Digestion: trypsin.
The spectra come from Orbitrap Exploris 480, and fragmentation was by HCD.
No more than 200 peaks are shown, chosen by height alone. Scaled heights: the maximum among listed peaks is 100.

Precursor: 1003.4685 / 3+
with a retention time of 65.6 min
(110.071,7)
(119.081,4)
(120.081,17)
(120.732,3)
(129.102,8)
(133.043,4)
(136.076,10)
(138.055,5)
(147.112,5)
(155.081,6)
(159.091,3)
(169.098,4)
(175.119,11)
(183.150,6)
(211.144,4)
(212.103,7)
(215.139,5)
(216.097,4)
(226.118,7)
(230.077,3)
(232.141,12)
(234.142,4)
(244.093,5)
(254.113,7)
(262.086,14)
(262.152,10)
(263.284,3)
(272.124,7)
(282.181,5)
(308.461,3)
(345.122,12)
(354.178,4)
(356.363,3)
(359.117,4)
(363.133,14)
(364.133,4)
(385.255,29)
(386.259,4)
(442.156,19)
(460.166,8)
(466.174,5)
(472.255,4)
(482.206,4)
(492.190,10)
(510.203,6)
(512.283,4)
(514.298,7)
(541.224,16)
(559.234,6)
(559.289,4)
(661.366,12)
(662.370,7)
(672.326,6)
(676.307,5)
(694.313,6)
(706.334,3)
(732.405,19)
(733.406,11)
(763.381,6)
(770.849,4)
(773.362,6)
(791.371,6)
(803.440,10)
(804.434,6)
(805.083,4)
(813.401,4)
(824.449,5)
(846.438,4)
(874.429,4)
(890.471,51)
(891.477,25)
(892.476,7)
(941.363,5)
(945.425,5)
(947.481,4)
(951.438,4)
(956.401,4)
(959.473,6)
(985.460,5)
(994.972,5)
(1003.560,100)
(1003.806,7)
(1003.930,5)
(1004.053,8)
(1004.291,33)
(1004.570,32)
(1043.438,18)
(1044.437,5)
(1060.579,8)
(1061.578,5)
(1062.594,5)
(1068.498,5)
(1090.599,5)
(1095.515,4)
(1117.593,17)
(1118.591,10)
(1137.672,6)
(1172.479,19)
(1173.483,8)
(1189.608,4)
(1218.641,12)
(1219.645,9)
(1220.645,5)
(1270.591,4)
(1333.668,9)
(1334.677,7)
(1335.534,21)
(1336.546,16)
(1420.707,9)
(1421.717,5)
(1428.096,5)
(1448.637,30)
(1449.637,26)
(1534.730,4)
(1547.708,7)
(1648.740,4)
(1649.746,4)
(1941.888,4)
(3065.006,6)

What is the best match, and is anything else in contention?
- TC[Carbamidomethyl]TFPAIYNFGDSNSDTGGISAAFEPIR | 0.90

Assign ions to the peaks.
120.081 immonium F | 133.043 immonium C(cam) | 136.076 immonium Y | 175.119 y1 | 216.097 internal-TGG | 262.086 b2 | 282.181 internal-PAI | 345.122 b3-H2O | 363.133 b3 | 364.133 b3 M+1 | 385.255 y3 | 386.259 y3 M+1 | 482.206 a4 | 492.190 b4-H2O | 510.203 b4 | 514.298 y4 | 559.289 internal-PAIYN | 661.366 y5 | 662.370 y5 M+1 | 732.405 y6 | 733.406 y6 M+1 | 763.381 a7 | 773.362 b7-H2O | 791.371 b7 | 803.440 y7 | 890.471 y8 | 891.477 y8 M+1 | 892.476 y8 M+2 | 1060.579 y10 | 1061.578 y10 M+1 | 1117.593 y11 | 1118.591 y11 M+1 | 1218.641 y12 | 1219.645 y12 M+1 | 1220.645 y12 M+2 | 1333.668 y13 | 1334.677 y13 M+1 | 1420.707 y14 | 1421.717 y14 M+1 | 1534.730 y15

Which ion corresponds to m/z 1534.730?
m/z 1534.730 = y15; the last 15 residues (NSDTGGISAAFEPIR), charge 1+.

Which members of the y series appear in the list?
y1, y3, y4, y5, y6, y7, y8, y10, y11, y12, y13, y14 and y15.

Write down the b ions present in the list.
b2, b3, b4 and b7.

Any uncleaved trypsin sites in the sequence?
None present.